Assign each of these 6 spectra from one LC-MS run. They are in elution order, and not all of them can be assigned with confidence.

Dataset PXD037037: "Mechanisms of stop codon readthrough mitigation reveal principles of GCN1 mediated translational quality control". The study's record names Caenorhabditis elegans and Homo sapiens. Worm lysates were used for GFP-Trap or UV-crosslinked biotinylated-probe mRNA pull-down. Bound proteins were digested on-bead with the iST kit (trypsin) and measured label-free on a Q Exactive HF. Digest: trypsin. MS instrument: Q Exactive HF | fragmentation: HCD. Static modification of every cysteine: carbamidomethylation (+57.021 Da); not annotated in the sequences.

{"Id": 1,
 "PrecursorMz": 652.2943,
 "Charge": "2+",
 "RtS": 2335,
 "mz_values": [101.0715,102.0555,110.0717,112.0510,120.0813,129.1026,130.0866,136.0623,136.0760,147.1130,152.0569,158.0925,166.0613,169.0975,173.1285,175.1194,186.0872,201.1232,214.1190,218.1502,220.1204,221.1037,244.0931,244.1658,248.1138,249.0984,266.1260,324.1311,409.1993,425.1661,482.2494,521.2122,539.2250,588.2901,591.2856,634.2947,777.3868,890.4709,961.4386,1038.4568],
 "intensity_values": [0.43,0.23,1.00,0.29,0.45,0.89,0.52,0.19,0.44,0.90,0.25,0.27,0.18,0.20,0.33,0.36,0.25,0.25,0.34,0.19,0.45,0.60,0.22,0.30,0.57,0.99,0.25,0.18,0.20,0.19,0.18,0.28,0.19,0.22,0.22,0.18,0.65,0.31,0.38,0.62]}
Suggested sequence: QHPEMDFSNAK, very likely, 90%
Elemental formula: C55H82N16O19S; Observed mass: 1302.574 Da
Ion assignments: {"H immonium": 110.0717, "b2-NH3+": 249.0984, "y1+": 147.1130, "y1-H2O+": 129.1026, "y9+": 1038.4568, "b2-H2O+": 248.1138, "y1-NH3+": 130.0866, "F immonium": 120.0813, "a1+": 101.0715, "int. NA-CO": 158.0925, "b2+": 266.1260, "int. NA": 186.0872, "y2-NH3+": 201.1232, "E immonium": 102.0555, "y2+": 218.1502}

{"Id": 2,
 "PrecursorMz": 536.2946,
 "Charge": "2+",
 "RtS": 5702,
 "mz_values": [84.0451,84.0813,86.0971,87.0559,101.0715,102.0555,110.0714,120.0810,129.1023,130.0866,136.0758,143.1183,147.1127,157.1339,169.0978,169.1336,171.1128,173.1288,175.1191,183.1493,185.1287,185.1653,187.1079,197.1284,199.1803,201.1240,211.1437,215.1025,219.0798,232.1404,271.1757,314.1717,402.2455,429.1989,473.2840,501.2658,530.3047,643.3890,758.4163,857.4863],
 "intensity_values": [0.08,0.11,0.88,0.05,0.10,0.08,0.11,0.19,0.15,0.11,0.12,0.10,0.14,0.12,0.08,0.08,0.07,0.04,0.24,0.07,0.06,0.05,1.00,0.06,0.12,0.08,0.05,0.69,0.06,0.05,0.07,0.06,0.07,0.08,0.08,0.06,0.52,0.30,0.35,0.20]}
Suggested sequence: DVVDIGAGIGR, near certain, 99%
Elemental formula: C45H78N14O16; Observed mass: 1070.575 Da
Ion assignments: {"a2+": 187.1079, "L/I immonium": 86.0971, "b2+": 215.1025, "y6+": 530.3047, "y8+": 758.4163, "y7+": 643.3890, "y1+": 175.1191, "y9+": 857.4863, "int. IG-CO": 143.1183, "b4+": 429.1989, "y5+": 473.2840, "y4+": 402.2455, "int. IG": 171.1128, "b3+": 314.1717, "y2+": 232.1404}

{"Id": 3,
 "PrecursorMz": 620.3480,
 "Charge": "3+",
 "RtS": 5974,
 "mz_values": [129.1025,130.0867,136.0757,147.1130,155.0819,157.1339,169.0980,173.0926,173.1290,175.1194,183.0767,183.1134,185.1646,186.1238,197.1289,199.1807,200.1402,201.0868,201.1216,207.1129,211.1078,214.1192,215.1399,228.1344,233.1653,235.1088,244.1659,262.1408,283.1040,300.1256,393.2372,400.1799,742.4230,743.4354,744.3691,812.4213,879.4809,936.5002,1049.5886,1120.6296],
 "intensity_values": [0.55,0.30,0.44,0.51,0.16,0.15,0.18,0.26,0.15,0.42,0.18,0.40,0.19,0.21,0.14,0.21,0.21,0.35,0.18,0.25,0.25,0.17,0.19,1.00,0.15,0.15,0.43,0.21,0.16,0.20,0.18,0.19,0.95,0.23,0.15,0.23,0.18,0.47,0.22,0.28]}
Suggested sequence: LNVNGGAIALGHPLAASGAR, very likely, 90%
Elemental formula: C80H135N27O24; Observed mass: 1858.022 Da
Ion assignments: {"b2+": 228.1344, "y8+": 742.4230, "y10+": 936.5002, "y1+": 175.1194, "y12+": 1120.6296, "b2-NH3+": 211.1078, "y11+": 1049.5886, "a2+": 200.1402, "y9+": 879.4809}

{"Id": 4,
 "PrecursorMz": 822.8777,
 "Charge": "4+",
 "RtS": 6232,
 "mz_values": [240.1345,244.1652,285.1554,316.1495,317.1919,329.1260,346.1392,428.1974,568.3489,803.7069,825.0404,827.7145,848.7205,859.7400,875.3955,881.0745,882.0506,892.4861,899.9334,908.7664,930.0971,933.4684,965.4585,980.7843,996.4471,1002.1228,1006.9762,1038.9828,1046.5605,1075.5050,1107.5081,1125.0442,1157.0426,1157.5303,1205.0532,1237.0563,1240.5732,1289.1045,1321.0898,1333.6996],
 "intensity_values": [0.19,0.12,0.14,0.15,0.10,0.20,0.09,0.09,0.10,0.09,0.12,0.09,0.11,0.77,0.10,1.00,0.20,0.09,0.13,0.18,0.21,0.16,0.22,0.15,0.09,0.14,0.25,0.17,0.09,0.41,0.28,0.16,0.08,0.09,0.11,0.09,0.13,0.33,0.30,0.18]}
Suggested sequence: ANVDTFPACVHM[Oxidation]MSNEREHLSSEALEAAR, likely, 80%; ANVDTFPACVHMM[Oxidation]SNEREHLSSEALEAAR, long shot, 5%
Observed mass: 3287.482 Da
Ion assignments, taking the likeliest candidate: {"y23+++": 881.0745, "b10+": 1075.5050, "y23-CH4SO++": 1289.1045, "y23++": 1321.0898, "y19++": 1107.5081, "y18-CH4SO++": 1006.9762, "y17++": 965.4585, "y24+++": 930.0971, "int. PAC": 329.1260, "y18++": 1038.9828, "y9+": 933.4684, "y20-CH4SO++": 1125.0442, "int. VDT": 316.1495, "b3+": 285.1554, "y26+++": 1002.1228, "y16++": 899.9334, "y21+++": 825.0404, "y21-CH4SO++": 1205.0532, "y22+++": 848.7205, "y3+": 317.1919, "y21++": 1237.0563, "int. PACV": 428.1974, "y10+": 1046.5605, "y20++": 1157.0426}

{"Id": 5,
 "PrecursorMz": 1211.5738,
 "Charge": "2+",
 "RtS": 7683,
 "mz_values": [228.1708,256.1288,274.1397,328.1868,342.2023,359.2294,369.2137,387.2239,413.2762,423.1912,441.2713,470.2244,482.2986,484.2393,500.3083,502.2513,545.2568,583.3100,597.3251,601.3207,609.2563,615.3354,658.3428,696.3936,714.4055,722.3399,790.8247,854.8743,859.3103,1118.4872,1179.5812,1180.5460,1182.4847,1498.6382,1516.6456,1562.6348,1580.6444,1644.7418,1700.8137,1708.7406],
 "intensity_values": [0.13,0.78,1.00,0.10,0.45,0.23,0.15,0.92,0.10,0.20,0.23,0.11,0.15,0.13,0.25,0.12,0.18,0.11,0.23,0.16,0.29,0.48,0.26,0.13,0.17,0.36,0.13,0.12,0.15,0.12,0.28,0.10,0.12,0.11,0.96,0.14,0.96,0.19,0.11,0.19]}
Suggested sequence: SSVILDVKPWDDETDLGEM[Oxidation]EK, near certain, 99%
Elemental formula: C104H164N24O40S; Observed mass: 2421.133 Da
Ion assignments: {"b3+": 274.1397, "y13-CH4SO+": 1516.6456, "y13+": 1580.6444, "b4+": 387.2239, "b3-H2O+": 256.1288, "b6+": 615.3354, "int. ILD": 342.2023, "y6+": 722.3399, "y5+": 609.2563, "y6-CH4SO+": 658.3428, "b5+": 500.3083, "int. VILD": 441.2713, "b6-H2O+": 597.3251, "a4+": 359.2294, "y3+": 423.1912, "y14+": 1708.7406, "y14-CH4SO+": 1644.7418, "y5-CH4SO+": 545.2568, "b7+": 714.4055, "b5-H2O+": 482.2986, "b4-H2O+": 369.2137, "y13-H2O+": 1562.6348, "int. VK": 228.1708, "y13++": 790.8247, "b7-H2O+": 696.3936, "y10+": 1182.4847, "y14++": 854.8743, "y10-CH4SO+": 1118.4872, "b15+": 1700.8137, "int. LDV": 328.1868, "int. SVIL": 413.2762}

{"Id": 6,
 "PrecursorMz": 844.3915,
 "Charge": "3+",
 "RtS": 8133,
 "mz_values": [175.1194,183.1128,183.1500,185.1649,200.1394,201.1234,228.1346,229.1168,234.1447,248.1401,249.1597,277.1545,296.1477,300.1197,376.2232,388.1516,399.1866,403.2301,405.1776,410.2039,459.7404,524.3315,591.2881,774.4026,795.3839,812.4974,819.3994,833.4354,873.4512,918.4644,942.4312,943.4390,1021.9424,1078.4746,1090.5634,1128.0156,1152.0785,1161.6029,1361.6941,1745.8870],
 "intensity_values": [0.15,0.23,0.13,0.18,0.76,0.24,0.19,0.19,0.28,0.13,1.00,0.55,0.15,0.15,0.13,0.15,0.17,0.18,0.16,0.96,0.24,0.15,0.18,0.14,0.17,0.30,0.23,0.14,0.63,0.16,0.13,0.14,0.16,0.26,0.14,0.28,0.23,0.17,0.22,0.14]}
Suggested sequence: YIVLDEADRMVDSNDFGEEVSK, very likely, 90%
Elemental formula: C108H167N27O41S; Observed mass: 2530.153 Da
Ion assignments: {"a2+": 249.1597, "b2+": 277.1545, "y20++": 1128.0156, "y2+": 234.1447, "y19++": 1078.4746, "y5+": 591.2881, "y7+": 795.3839, "y18++": 1021.9424, "y5++": 296.1477, "b3+": 376.2232, "b16++": 942.4312}